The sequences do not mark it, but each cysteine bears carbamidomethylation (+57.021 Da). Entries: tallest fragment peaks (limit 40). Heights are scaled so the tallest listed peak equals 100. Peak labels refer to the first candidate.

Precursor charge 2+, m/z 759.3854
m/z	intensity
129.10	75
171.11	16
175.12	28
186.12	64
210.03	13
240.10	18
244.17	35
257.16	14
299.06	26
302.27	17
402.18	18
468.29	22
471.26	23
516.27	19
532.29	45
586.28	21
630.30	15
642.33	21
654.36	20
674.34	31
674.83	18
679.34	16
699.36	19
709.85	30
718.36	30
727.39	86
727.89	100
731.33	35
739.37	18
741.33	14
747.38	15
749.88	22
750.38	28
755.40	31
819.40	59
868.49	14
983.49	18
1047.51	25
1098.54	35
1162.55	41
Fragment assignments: 171.11 is b2+, 175.12 is y1+, 257.16 is int(AGK), 468.29 is y4-CH4SO+, 471.26 is b5+, 532.29 is y4+, 586.28 is b6+, 642.33 is y12-CH4SO++, 654.36 is y6-CH4SO+, 674.34 is y12++, 699.36 is b7+, 709.85 is y13++, 718.36 is y6+, 727.39 is parent-CH4SO++, 727.89 is parent-CH4SO++ M+1, 750.38 is parent-H2O++, 755.40 is y7-CH4SO+, 819.40 is y7+, 868.49 is y8-CH4SO+, 1047.51 is y9+, 1098.54 is y10-CH4SO+, 1162.55 is y10+
Sequence: VAGKDDITGEPLM[+15.9949]R
Confidence: confident
Chemical formula: C63H108N18O23S | Precursor mass error: +0.5 ppm | Explained intensity: 62% | From protein: Adenylate kinase (adenylate, D7FV44) | Position in protein: 168-181 | Species: Ectocarpus siliculosus | Precursor neutral mass: 1516.756 Da

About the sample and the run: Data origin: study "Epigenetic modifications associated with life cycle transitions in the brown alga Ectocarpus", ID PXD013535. Sample origin: Ectocarpus siliculosus. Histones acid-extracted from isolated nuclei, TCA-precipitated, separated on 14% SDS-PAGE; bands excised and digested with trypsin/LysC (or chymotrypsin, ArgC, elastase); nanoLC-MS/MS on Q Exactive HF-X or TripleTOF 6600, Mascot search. The sample: strain: Ec32; material: histones from isolated nuclei; extract: acid-extracted histones, SDS-PAGE gel band, protease digest. Proteolytic enzyme: trypsin. The instrument was Q Exactive HF-X, and the fragmentation method was HCD.